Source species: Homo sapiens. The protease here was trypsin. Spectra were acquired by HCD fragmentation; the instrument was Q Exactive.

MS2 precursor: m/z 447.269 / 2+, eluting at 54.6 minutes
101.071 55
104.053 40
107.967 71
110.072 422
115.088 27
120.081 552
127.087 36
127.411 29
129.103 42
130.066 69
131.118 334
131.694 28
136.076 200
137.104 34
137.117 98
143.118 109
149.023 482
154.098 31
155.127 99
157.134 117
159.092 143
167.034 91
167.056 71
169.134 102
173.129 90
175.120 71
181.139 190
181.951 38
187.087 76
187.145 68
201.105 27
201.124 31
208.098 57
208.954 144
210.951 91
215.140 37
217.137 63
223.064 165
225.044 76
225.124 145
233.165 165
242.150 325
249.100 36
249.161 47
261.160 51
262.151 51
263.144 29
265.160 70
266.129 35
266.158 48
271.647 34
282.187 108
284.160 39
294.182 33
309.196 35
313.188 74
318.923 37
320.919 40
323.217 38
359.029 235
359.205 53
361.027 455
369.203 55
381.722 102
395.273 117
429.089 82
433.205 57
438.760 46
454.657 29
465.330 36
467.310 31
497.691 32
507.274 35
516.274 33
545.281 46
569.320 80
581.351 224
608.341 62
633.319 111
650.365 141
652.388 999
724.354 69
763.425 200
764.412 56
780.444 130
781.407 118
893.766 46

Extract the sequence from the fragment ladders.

The precursor ion at m/z 447.269 carries charge 2+, so its neutral mass is 892.523 Da.

y-ion series, C-terminus onward, starting at 19.018 (water plus a proton):
y1 181.139: +162.121 = R(+6.02)
y2 282.187: +101.048 = T
y3 395.273: +113.086 = L/I
y4 581.351: +186.078 = W
y5 652.388: +71.037 = A
y6 780.444: +128.056 = Q
How far from the last y ion to MH+? 113.09 = L/I

For the b series, read from the N-terminus and start from a proton (1.007):
b2 242.150: +241.143 = possibly L/I + Q (order not shown)
b3 313.188: +71.038 = A

The matching peptide is LQAWLTR[Label:13C(6)]; 892.523 Da is its calculated mass. These steps cannot tell L from I.

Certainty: 99%
Annotation: 101.071 = immonium Q | 159.092 = immonium W | 181.139 = y1 | 225.124 = b2-NH3 | 242.150 = b2 | 265.160 = y2-NH3 | 282.187 = y2 | 313.188 = b3 | 381.722 = y6-H2O²⁺ | 395.273 = y3 | 438.760 = p-NH3²⁺ | 581.351 = y4 | 652.388 = y5 | 763.425 = y6-NH3 | 780.444 = y6